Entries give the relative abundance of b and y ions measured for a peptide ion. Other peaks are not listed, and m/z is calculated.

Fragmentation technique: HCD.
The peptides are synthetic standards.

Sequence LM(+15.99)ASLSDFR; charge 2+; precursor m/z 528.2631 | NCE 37
175.119	15	y1
261.127	21	b2
322.187	100	y2
332.164	6	b3
419.196	2	b4
437.214	4	y3
524.246	16	y4
637.330	16	y5
724.362	37	y6
795.400	90	y7
942.435	4	y8

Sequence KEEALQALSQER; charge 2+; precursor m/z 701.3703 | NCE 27
175.119	14	y1
258.145	14	b2
387.187	14	b3
458.225	14	b4
519.252	57	y4
571.309	29	b5
632.336	43	y5
699.367	14	b6
703.373	86	y6
770.404	14	b7
831.432	100	y7
883.488	14	b8
944.516	57	y8
1015.553	57	y9
1144.596	86	y10
1273.638	71	y11

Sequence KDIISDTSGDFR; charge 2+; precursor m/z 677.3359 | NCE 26
175.119	5	y1
244.129	24	b2
322.187	100	y2
357.213	33	b3
470.297	23	b4
494.236	3	y4
557.329	5	b5
581.268	6	y5
672.356	11	b6
682.315	25	y6
773.404	2	b7
797.342	17	y7
860.436	2	b8
884.374	80	y8
997.458	44	y9
1032.484	38	b10
1110.543	22	y10
1225.570	26	y11

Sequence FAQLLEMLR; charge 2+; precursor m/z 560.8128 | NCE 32
175.119	16	y1
219.113	36	b2
288.203	10	y2
331.189	5	y5(2+)
347.171	48	b3
419.243	31	y3
451.760	2	y7(2+)
460.255	9	b4
548.286	63	y4
573.340	1	b5
661.370	100	y5
774.454	84	y6
902.513	48	y7
973.550	18	y8

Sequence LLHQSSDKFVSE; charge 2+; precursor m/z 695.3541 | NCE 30
148.060	14	y1
227.175	4	b2
235.092	55	y2
334.161	9	y3
364.234	58	b3
455.243	12	b8(2+)
481.229	4	y4
492.293	18	b4
528.777	43	b9(2+)
578.311	35	b10(2+)
579.325	6	b5
582.270	100	y10(2+)
609.324	8	y5
621.828	15	b11(2+)
638.812	12	y11(2+)
666.357	3	b6
724.351	2	y6
781.384	15	b7
811.383	6	y7
898.415	25	y8
909.479	19	b8
1026.474	14	y9
1056.547	13	b9
1155.616	15	b10
1163.533	7	y10

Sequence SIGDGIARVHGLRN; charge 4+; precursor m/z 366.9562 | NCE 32
133.061	3	y1
201.123	10	b2
258.145	3	b3
289.162	2	y2
298.667	10	y5(2+)
345.877	5	y9(3+)
348.201	3	y6(2+)
364.884	12	y10(3+)
402.246	3	y3
403.227	19	y11(3+)
422.234	4	y12(3+)
426.252	7	y7(2+)
459.267	33	y4
461.770	95	y8(2+)
518.312	40	y9(2+)
546.823	100	y10(2+)
596.326	15	y5
604.336	10	y11(2+)
632.847	14	y12(2+)
695.395	6	y6

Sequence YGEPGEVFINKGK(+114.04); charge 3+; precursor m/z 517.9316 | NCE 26
221.092	33	b2
261.156	10	y1
318.177	7	y2
337.203	7	y5(2+)
350.135	30	b3
410.737	14	y6(2+)
446.272	11	y3
447.187	5	b4
460.272	3	y7(2+)
504.209	3	b5
560.315	69	y4
601.830	100	y10(2+)
633.251	42	b6
646.320	3	b12(2+)
666.351	5	y11(2+)
673.399	61	y5
694.862	9	y12(2+)
732.320	56	b7
820.468	49	y6
879.388	35	b8
919.536	6	y7

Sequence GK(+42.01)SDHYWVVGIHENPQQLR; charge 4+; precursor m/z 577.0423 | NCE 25
175.119	1	y1
228.134	23	b2
315.166	4	b3
321.190	9	y5(2+)
365.661	1	b6(2+)
416.262	6	y3
458.701	8	b7(2+)
508.235	9	b8(2+)
511.262	8	y8(2+)
567.252	8	b5
567.804	5	y9(2+)
596.315	32	y10(2+)
625.992	6	y15(3+)
641.373	8	y5
645.849	56	y11(2+)
664.334	5	y16(3+)
693.345	100	y17(3+)
695.383	32	y12(2+)
730.315	2	b6
755.416	5	y6
788.423	16	y13(2+)
832.894	6	b14(2+)
884.458	7	y7
916.395	13	b7
1015.463	10	b8

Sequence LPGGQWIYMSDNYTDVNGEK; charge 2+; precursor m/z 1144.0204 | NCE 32
147.113	19	y1
211.144	12	b2
268.166	5	b3
276.155	9	y2
325.187	7	b4
333.177	35	y3
447.220	71	y4
453.246	37	b5
546.288	53	y5
639.325	86	b6
661.315	34	y6
752.409	43	b7
762.363	39	y7
915.472	13	b8
925.426	24	y8
1039.469	32	y9
1046.513	6	b9
1087.478	28	y19(2+)
1154.496	16	y10
1241.528	56	y11
1248.572	6	b11
1372.568	51	y12
1535.632	100	y13
1648.716	32	y14
1834.795	12	y15

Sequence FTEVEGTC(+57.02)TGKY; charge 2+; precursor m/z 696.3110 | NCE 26
182.081	7	y1
249.123	39	b2
310.176	4	y2
367.198	15	y3
378.166	41	b3
468.245	10	y4
477.234	15	b4
507.732	3	y9(2+)
572.253	3	y10(2+)
606.277	11	b5
622.777	7	y11(2+)
628.276	12	y5
663.298	2	b6
729.324	11	y6
764.346	2	b7
786.345	75	y7
915.388	100	y8
1014.456	65	y9
1025.424	4	b9
1082.446	2	b10
1143.499	72	y10
1244.546	15	y11

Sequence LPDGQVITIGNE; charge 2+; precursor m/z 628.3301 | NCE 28
148.060	77	y1
211.144	5	b2
262.103	53	y2
319.125	66	y3
432.209	29	y4
511.251	21	b5
533.257	33	y5
610.320	100	b6
646.341	9	y6
723.404	78	b7
824.451	82	b8
937.535	41	b9
994.557	21	b10
1108.600	9	b11

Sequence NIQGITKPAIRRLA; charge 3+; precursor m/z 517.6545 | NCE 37
203.139	1	y2
228.134	12	b2
356.193	4	b3
359.240	2	y3
398.761	10	y7(2+)
413.214	2	b4
462.809	7	y8(2+)
513.333	24	y9(2+)
569.875	9	y10(2+)
598.385	82	y11(2+)
662.415	100	y12(2+)
718.957	3	y13(2+)
796.515	6	y7